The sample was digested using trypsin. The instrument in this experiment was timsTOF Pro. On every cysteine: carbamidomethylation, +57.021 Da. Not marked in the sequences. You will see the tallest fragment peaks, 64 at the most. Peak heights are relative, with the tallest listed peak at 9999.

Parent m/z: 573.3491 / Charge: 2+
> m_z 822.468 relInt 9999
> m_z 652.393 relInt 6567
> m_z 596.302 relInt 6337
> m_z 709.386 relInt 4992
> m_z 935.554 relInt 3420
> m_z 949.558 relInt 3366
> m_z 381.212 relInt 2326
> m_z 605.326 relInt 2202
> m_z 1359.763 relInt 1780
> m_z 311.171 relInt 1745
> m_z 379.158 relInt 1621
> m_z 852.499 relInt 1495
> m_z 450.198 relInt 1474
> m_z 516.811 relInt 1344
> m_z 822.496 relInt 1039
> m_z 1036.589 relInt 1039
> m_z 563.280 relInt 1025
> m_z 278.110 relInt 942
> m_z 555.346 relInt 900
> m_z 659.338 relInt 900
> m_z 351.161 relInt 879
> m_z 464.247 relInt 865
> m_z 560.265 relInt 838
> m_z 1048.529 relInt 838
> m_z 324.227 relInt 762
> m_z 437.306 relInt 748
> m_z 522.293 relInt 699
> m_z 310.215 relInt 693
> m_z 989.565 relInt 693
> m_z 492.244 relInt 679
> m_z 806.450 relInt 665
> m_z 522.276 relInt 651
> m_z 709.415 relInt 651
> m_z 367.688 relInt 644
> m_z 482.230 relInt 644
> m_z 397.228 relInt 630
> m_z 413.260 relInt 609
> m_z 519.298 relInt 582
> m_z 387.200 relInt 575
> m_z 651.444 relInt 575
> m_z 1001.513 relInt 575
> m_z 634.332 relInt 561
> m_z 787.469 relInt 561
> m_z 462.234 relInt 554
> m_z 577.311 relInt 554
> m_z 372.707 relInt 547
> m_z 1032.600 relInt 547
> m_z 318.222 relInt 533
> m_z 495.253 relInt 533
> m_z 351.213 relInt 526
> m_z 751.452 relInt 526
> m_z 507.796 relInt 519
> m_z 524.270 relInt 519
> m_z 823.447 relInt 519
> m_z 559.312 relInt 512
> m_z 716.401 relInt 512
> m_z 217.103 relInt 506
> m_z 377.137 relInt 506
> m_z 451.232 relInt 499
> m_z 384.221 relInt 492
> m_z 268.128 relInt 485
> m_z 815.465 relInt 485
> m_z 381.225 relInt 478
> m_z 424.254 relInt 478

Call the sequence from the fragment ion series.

Precursor (2+) at m/z 573.3491: neutral mass 1144.684 Da.

y series, read from the C-terminus, starting from water plus a proton (19.018):
y? 381.212: +362.194 = a gap, not read here
y? 495.253: +114.041 = N
y? 596.302: +101.049 = T
y? 709.386: +113.084 = L/I
y? 822.468: +113.082 = L/I
y? 935.554: +113.086 = L/I
y? 1032.600: +97.046 = P
From the final y ion to the full peptide (MH+): 113.09 = L/I

Stepping through the b ions from the N-terminus, beginning from a proton (1.007):
b? 324.227: +323.220 = a gap, not read here
b? 437.306: +113.079 = L/I
b? 651.444: +214.138 = a mass that would fit L/I + T

Partial sequence: LPLLLTN{362.194}. Leu and Ile weigh the same, so both are written L.

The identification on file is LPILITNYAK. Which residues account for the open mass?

YAK weighs 362.195, for the gap of 362.194.
Total: 1144.686 Da calculated, 1144.684 Da from the precursor.

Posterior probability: 0.99
Identified fragments: 822.468 = y7+, 596.302 = y5+, 709.386 = y6+, 935.554 = y8+, 381.212 = y3+, 379.158 = TNY internal, 450.198 = TNYA internal, 516.811 = y9++, 324.227 = b3+, 437.306 = b4+, 492.244 = ITNY internal, 651.444 = b6+, 1032.600 = y9+, 495.253 = y4+, 507.796 = y9-H2O++